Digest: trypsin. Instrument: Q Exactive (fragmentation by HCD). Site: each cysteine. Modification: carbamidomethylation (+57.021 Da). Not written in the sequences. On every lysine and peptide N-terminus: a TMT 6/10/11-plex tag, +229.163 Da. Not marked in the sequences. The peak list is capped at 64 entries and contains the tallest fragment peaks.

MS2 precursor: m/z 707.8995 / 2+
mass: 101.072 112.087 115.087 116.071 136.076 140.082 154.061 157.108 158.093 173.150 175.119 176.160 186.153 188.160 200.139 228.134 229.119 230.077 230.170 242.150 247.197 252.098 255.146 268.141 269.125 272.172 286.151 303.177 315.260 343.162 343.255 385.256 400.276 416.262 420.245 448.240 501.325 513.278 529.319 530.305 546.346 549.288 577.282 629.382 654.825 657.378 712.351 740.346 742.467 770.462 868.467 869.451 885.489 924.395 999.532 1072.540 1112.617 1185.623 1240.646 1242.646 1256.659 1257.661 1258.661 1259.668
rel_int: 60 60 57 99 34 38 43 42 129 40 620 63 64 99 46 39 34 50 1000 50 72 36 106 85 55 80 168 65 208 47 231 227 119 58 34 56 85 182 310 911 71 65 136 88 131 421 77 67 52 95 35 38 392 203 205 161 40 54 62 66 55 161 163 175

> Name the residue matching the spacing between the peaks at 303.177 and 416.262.
Gap: 113.085 | Match: leucine or isoleucine (L/I) | Residue mass: 113.084

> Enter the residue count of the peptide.
Its length is 10 residues.

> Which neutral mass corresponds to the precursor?
Evaluating 2 × (m/z − 1.00728) gives 1413.784 Da.

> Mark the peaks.
175.119: y1, 303.177: y2, 416.262: y3, 530.305: y4, 1072.540: y9, 343.255: b1, 400.276: b2, 529.319: b3, 657.378: b4, 770.462: b5, 885.489: b6, 999.532: b7, 1112.617: b8, 157.108: y1-H2O, 158.093: y1-NH3, 286.151: y2-NH3, 513.278: y4-NH3, 869.451: y7-NH3, 868.467: b6-NH3, 315.260: a1, 501.325: a3, 629.382: a4, 742.467: a5, 200.139: int(NL-CO), 228.134: int(NL), 229.119: int(ID), 230.077: int(DN), 242.150: int(QI), 343.162: int(IDN), 101.072: imm Q, 112.087: imm R-NH3, 230.170: intact tag

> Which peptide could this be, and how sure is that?
1. LGEQIDNLQR, 99%

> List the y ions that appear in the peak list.
y1, y2, y3, y4 and y9.